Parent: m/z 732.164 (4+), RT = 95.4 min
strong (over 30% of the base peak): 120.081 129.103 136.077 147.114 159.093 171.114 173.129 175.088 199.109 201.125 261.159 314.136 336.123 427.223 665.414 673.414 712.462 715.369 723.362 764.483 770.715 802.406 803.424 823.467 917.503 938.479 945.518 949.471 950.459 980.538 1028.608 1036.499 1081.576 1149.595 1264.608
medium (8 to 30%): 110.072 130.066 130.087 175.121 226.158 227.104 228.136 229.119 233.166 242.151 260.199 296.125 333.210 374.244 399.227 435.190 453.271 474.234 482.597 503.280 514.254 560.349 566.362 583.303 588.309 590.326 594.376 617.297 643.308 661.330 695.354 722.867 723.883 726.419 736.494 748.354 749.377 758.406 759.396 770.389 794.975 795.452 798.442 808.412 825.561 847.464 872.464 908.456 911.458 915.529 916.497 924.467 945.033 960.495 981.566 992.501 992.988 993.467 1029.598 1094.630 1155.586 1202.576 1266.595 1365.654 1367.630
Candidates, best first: {"RIPVQAVW[+15.9949]AGWGHASENPKLPELLLK": "probable, 90%"}
Modifications: oxidation on W8; Formula: C136H213N37O35; Calculated monoisotopic mass: 2924.6025 Da; Share of listed intensity explained: 26%; Cleavages seen: 14 of 25; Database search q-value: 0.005; Measured neutral mass: 2924.627 Da
Assignments: 147.114 (y1), 260.199 (y2), 712.462 (y6), 825.561 (y7), 726.419 (y13++), 794.975 (y14++), 823.467 (y15++), 916.497 (y16++), 945.033 (y17++), 980.538 (y18++), 1081.576 (y19++), 594.376 (b5), 665.414 (b6), 333.210 (b6++), 764.483 (b7), 1094.630 (b10), 938.479 (b17++), 129.103 (y1-H2O), 130.087 (y1-NH3), 175.121 (b3-H2O++), 808.412 (b15-NH3++), 453.271 (internal-LPEL), 566.362 (internal-PELLL), 110.072 (immonium H), 159.093 (immonium W)

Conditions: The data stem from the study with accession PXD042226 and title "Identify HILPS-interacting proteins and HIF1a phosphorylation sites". Organism of origin: Homo sapiens. Sample details: material: RNA pull-down eluate; treatment: bait: biotinylated sense HILPS RNA. Digest: trypsin. Tandem mass spectra were obtained on Q Exactive by means of HCD fragmentation.